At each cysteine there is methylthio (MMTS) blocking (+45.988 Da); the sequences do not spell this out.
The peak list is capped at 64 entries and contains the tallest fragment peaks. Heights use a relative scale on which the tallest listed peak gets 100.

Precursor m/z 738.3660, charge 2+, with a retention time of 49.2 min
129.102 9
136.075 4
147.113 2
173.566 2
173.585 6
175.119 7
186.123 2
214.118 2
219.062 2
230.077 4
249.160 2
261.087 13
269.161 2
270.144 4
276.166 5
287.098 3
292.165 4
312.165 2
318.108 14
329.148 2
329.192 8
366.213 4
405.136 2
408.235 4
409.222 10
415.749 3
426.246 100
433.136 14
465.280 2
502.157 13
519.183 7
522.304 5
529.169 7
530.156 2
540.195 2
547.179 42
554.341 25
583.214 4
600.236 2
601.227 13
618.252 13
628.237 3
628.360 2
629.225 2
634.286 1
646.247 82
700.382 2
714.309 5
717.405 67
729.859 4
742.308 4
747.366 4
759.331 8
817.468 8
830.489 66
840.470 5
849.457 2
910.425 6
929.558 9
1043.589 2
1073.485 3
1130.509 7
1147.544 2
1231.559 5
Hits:
  YN(-nh3)GDNVIYKPPGR (favoured)
Measured neutral mass: 1474.717 Da
Fragment annotation:
m/z 426.25: y4
m/z 646.25: b6
m/z 717.41: y6
m/z 830.49: y7
m/z 547.18: b5
m/z 554.34: y5
m/z 318.11: b3
m/z 433.14: b4
m/z 618.25: a6
m/z 261.09: b2
m/z 409.22: y4-NH3
m/z 929.56: y8
m/z 759.33: b7
m/z 329.19: y3
m/z 519.18: a5
m/z 1130.51: b10-NH3
m/z 529.17: b5-H2O
m/z 175.12: y1
m/z 522.30: y9++
m/z 742.31: b7-NH3
m/z 408.24: y4-H2O
m/z 292.17: int YK
m/z 136.08: Y immonium
m/z 729.86: parent-NH3++
m/z 230.08: int DN
m/z 287.10: int GDN
m/z 415.75: y7++
m/z 628.24: b6-H2O
m/z 530.16: b5-NH3
m/z 186.12: int NV-CO
m/z 1147.54: b10
m/z 700.38: y6-NH3
m/z 629.23: b6-NH3
m/z 465.28: y8++
m/z 329.15: int DNV
m/z 214.12: int NV
m/z 312.17: y3-NH3

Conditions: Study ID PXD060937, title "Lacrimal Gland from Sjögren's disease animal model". Sample species: Mus musculus. Recorded for this sample: material: lacrimal gland; strain: BALB/c; health: healthy control; time: 38 weeks of age; extract: urea lysate, S-Trap tryptic digest. The digestion used trypsin. Spectra from Orbitrap Fusion ETD, fragmentation method HCD.